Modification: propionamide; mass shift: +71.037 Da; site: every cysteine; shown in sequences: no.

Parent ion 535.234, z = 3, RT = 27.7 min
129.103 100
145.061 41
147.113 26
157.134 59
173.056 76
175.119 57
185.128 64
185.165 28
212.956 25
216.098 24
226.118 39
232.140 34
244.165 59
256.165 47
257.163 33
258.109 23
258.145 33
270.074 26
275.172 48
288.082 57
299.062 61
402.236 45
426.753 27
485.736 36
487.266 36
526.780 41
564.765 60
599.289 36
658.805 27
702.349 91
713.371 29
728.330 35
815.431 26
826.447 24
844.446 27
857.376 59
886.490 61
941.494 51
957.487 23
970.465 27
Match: DGDSTSALEEHTEGR - secure
Calculated mass: 1602.6758 Da
Matched intensity: 33%
Organism: Bos taurus
Order not shown by the fragments: D1-G2, S4-T5, S6-A7, H11-E13
Fragment ions:
129.103 100 ?
145.061 41 a2
147.113 26 ?
157.134 59 ?
173.056 76 b2
175.119 57 y1
185.128 64 ?
185.165 28 ?
212.956 25 ?
216.098 24 ?
226.118 39 ?
232.140 34 y2
244.165 59 ?
256.165 47 ?
257.163 33 ?
258.109 23 ?
258.145 33 ?
270.074 26 b3-H2O
275.172 48 ?
288.082 57 b3
299.062 61 ?
402.236 45 ?
426.753 27 ?
485.736 36 y8^2+
487.266 36 ?
526.780 41 ?
564.765 60 y10^2+
599.289 36 y5
658.805 27 y12^2+
702.349 91 ?
713.371 29 ?
728.330 35 y6
815.431 26 ?
826.447 24 ?
844.446 27 ?
857.376 59 y7
886.490 61 ?
941.494 51 ?
957.487 23 ?
970.465 27 y8

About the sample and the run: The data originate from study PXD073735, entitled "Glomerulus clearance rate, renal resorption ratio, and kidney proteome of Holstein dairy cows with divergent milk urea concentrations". Sample from Bos taurus. The sample: strain: German Holstein; material: kidney cortex and medulla; medium: total mixed ration, 15% crude protein. Protein cleavage by trypsin. Instrument used: Q Exactive HF.